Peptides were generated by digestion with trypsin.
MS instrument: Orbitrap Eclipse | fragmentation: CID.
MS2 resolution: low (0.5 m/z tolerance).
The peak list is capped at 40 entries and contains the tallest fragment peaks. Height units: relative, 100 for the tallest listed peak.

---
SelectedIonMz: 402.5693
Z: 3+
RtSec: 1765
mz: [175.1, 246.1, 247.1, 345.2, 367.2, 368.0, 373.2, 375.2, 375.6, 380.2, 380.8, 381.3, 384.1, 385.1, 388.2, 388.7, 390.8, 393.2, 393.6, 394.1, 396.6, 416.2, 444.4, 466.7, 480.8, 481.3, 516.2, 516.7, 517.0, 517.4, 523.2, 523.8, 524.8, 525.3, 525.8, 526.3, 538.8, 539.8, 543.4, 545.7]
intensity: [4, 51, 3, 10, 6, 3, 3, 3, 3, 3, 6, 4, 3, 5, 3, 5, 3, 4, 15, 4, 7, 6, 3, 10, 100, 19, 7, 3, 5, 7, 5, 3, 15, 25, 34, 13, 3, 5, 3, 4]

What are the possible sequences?
- [TMTpro]-RVEAAEAR (0.99)

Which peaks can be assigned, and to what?
175.1: y(1)
246.1: y(2)
375.2: y(3)
517.4: y(5)
345.2: b(3)(2+)
480.8: b(6)(2+)

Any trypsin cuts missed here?
Total missed: 1 (after R1).

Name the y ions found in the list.
y1, y2, y3 and y5.